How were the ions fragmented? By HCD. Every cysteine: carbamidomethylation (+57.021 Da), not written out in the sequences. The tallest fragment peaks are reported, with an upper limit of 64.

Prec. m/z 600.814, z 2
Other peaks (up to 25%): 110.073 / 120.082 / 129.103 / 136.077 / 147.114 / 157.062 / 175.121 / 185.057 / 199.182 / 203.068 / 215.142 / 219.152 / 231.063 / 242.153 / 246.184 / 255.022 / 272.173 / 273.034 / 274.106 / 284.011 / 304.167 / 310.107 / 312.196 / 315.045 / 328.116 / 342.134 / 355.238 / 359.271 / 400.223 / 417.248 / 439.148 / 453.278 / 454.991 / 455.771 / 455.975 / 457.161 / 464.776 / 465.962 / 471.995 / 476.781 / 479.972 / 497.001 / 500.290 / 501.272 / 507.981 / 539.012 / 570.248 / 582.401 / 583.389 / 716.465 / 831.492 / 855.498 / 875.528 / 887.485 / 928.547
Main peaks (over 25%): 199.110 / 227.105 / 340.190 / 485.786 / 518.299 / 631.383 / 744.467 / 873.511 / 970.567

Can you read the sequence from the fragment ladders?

With m/z 600.814 and charge 2+, the precursor has a neutral mass of 1199.613 Da.

For the y series, read from the C-terminus and start from water plus a proton (19.018):
y1 175.121: +156.103 = R
y2 304.167: +129.046 = E
y3 417.248: +113.081 = L/I
y4 518.299: +101.051 = T
y5 631.383: +113.084 = L/I
y6 744.467: +113.084 = L/I
y7 873.511: +129.044 = E
y8 970.567: +97.056 = P
Taking the last y ion from MH+ leaves 230.05 = perhaps D + D

b ladder, read from the N-terminal end, beginning with a proton (1.007):
b2 231.063: +230.056 = perhaps D + D
b3 328.116: +97.053 = P
b4 457.161: +129.045 = E
b5 570.248: +113.087 = L/I

Putting the steps together: {230.056}PELLTLER. This is not a full sequence. Each L may be isoleucine.

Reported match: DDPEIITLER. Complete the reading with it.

DD weighs 230.054, for the gap of 230.056.
Total: 1199.603 Da calculated, 1199.613 Da from the precursor.

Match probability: 99%
Peak labels: y1 (175.121), y2 (304.167), y3 (417.248), y4 (518.299), y5 (631.383), y6 (744.467), y7 (873.511), y8 (970.567), y8++ (485.786), b2 (231.063), b3 (328.116), b4 (457.161), b5 (570.248), y3-NH3 (400.223), y4-H2O (500.290), y4-NH3 (501.272), y7-H2O (855.498), y8-H2O++ (476.781), b3-H2O (310.107), b4-H2O (439.148), a2 (203.068), internal-PE-CO (199.110), internal-IT (215.142), internal-PE (227.105), internal-PEI (340.190), internal-DPE (342.134), internal-PEII (453.278)